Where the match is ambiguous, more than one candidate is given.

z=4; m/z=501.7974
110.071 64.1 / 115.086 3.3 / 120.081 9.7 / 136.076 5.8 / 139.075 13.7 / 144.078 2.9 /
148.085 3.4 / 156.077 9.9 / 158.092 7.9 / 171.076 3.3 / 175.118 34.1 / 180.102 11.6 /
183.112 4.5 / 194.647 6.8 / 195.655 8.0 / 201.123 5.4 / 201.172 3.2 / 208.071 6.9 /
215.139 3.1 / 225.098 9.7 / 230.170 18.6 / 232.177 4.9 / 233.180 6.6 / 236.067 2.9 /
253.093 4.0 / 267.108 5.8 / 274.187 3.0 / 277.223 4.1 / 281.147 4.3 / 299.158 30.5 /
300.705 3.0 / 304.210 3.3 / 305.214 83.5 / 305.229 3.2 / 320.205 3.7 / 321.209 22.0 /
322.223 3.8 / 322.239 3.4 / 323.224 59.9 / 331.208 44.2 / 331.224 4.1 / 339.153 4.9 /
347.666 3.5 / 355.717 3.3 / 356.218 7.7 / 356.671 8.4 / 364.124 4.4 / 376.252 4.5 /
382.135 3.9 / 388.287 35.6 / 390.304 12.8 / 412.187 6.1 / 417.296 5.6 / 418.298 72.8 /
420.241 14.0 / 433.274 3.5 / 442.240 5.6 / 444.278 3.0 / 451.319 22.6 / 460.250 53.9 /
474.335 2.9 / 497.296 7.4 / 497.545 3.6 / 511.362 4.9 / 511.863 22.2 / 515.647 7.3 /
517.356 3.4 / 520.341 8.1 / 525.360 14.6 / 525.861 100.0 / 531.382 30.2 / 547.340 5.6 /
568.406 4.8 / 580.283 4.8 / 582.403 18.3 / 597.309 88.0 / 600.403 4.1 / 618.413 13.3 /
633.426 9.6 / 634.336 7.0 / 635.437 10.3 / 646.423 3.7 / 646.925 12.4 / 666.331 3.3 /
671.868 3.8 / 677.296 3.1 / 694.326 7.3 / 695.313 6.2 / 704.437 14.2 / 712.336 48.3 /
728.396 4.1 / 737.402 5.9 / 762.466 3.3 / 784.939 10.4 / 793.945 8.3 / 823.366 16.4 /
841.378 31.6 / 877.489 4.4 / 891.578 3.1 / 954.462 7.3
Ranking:
#1 [TMTpro]-IISK[TMTpro]IEN[Deamidated]HEGVR	confident
Mods: a TMTpro tag on the N-terminus, a TMTpro tag on K4 and deamidation on N7 | Chemical formula: C76[13C]14H152N20[15N]4O26 | Mass error: -2.8 ppm | Matched intensity: 68% | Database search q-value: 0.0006 | Protein's organism: Homo sapiens | Precursor neutral mass: 2003.160 Da
Peak labels: y1+ 175.12, y2+ 274.19, y3+ 331.21, y4+ 460.25, y5+ 597.31, y5++ 299.16, y6+ 712.34, y6++ 356.67, y7+ 841.38, y8+ 954.46, y10++ 737.40, y11++ 793.95, b1+ 418.30, b2+ 531.38, b3+ 618.41, b4++ 525.86, b5++ 582.40, b6++ 646.93, b7++ 704.44, b8+++ 515.65, y1-NH3+ 158.09, y4-H2O+ 442.24, y5-NH3+ 580.28, y6-H2O+ 694.33, y6-NH3+ 695.31, y6-H2O++ 347.67, y7-H2O+ 823.37, y7-H2O++ 412.19, y10-H2O++ 728.40, y11-H2O++ 784.94, b3-H2O+ 600.40, a1+ 390.30, parent-H2O++++ 497.30, parent-NH3++++ 497.55, internal IS-H2O 183.11, internal IS 201.12, internal N[Deamidated]H-CO 225.10, internal N[Deamidated]H 253.09, internal HE 267.11, internal EN[Deamidated]H-H2O 364.12, internal EN[Deamidated]H 382.14, internal SK[TMTpro] 520.34, internal ISK[TMTpro] 633.43, internal SK[TMTpro]IE 762.47, H immonium 110.07, intact tag 305.21

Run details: Species sampled: Homo sapiens. Digestion protease: trypsin. Instrument used: Orbitrap Exploris 480. Fragmentation used: HCD.